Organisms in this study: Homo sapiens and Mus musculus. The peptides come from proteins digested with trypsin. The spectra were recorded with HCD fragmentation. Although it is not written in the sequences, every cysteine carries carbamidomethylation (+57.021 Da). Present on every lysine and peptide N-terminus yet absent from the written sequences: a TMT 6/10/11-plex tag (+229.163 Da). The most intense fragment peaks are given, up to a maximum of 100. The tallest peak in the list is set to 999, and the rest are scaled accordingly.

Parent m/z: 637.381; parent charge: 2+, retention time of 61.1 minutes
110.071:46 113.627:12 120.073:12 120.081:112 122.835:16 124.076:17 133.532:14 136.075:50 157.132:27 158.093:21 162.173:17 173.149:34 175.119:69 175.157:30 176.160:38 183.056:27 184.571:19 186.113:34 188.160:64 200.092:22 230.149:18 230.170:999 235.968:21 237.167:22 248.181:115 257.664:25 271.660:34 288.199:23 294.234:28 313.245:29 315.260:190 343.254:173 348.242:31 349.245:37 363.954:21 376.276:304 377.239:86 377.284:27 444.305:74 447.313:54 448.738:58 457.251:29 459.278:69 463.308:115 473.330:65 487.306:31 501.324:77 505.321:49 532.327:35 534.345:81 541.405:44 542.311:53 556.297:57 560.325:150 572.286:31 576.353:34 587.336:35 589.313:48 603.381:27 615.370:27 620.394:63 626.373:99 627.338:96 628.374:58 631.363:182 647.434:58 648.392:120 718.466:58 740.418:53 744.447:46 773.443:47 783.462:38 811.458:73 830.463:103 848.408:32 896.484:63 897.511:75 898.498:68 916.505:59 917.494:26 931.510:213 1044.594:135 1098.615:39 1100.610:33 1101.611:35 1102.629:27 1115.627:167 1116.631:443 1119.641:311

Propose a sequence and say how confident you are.
LTGFYSK
Assignment confidence: 99%

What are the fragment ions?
{"F immonium": 120.08, "Y immonium": 136.08, "intact tag": 230.17, "a1": 315.26, "b1": 343.25, "y1": 376.28, "b2": 444.31, "y6-H2O++": 457.25, "y2": 463.31, "a3": 473.33, "b3": 501.32, "a4": 620.39, "y3": 626.37, "prec-H2O++": 628.37, "b4": 648.39, "y4": 773.44, "a5": 783.46, "b5": 811.46, "y5": 830.46, "b6": 898.50, "y6": 931.51}

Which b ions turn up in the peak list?
b1, b2, b3, b4, b5 and b6.